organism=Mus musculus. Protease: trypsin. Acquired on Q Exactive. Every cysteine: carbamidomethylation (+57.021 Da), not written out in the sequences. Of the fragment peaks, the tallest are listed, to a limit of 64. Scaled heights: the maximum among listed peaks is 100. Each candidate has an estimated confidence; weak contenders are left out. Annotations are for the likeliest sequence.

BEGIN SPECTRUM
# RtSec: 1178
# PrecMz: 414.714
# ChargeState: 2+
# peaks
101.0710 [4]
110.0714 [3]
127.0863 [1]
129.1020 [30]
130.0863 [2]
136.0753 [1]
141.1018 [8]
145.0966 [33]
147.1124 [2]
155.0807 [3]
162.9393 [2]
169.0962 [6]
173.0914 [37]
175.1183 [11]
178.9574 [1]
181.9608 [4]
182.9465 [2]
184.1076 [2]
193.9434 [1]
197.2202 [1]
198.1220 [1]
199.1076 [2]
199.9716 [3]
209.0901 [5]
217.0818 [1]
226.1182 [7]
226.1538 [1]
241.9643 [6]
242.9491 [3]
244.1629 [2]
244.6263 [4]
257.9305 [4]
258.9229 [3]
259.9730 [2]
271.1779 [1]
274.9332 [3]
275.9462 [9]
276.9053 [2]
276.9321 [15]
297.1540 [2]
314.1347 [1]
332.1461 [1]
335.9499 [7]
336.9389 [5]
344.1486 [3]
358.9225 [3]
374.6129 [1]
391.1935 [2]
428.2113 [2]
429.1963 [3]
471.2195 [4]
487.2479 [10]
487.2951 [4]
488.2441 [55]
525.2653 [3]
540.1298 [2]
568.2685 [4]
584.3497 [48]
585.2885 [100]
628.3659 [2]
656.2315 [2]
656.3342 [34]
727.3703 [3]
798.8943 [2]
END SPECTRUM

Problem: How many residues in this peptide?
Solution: The peptide is 8 residues long.

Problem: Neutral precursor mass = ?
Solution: It comes to 827.413 Da, via (m/z − 1.00728) × 2.

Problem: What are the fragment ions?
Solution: 175.12 (y1 +R), 391.19 (y3 +SE), 488.24 (y4 +P), 244.63 (y4²⁺), 656.33 (y6 +AP), 727.37 (y7 +A), 173.09 (b2 +TA), 525.27 (b6), 471.22 (y4-NH3), 568.27 (y5-NH3), 155.08 (b2-H2O), 226.12 (b3-H2O), 145.10 (a2), 141.10 (AP-CO internal), 169.10 (AP internal), 217.08 (SE internal), 314.13 (PSE internal)

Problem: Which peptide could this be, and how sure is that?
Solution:
- TAAPPSER (99%)

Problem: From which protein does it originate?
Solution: Nascent polypeptide-associated complex subunit alpha, muscle-specific form (Naca, P70670), residues 1499 to 1506.

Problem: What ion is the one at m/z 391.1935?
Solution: The peak at m/z 391.1935 is assigned to y3, which represents the last 3 residues (SER), charge 1+.

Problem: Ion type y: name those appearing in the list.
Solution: y1, y3, y4, y6 and y7.